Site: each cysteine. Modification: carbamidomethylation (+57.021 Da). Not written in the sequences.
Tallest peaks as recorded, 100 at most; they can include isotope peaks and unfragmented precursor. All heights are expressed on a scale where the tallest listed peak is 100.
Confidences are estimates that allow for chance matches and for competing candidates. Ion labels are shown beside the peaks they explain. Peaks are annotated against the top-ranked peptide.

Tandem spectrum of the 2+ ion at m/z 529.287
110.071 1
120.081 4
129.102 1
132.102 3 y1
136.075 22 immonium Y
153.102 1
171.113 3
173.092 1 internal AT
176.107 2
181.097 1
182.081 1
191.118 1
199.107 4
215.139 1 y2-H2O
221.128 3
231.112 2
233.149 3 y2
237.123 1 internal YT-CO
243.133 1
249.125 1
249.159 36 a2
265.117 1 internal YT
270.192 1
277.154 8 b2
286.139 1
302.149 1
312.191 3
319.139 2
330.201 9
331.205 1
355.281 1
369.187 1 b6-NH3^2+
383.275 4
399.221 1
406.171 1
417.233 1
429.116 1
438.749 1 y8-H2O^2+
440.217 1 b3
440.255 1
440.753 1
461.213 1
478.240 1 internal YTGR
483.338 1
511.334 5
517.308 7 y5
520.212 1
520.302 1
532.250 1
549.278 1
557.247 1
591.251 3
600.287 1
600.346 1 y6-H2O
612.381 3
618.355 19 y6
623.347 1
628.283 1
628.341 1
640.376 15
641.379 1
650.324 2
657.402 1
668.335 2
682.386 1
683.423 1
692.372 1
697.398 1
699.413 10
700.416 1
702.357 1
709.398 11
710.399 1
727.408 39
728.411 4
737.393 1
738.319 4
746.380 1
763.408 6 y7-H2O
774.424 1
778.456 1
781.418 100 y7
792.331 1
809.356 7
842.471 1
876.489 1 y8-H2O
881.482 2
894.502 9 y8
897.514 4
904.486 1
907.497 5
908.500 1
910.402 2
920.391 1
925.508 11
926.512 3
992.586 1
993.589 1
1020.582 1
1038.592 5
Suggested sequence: YIYTGRATL
Est. probability: 0.98
Formula: C49H76N12O14; Monoisotopic mass: 1056.5604 Da; Share of listed intensity explained: 51%; Backbone bonds with an ion: 6 of 8; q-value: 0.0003; Source protein: BTB/POZ domain-containing protein 9 (BTBD9, Q96Q07); Protein positions: 94-102; Precursor neutral mass: 1056.559 Da; Residues the ladder does not order: G5-A7

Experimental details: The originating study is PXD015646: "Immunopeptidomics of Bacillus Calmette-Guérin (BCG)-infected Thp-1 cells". Sample conditions: organism: Homo sapiens infected with Mycobacterium bovis BCG; strain: THP-1; material: macrophage-like cells (PMA-differentiated); treatment: infection with BCG-GFP; extract: HLA class I-bound peptides (W6/32 immunoprecipitation); fraction: pooled odd HPLC fractions. Prep note: protease digestion skipped. MS used: Orbitrap Fusion Lumos.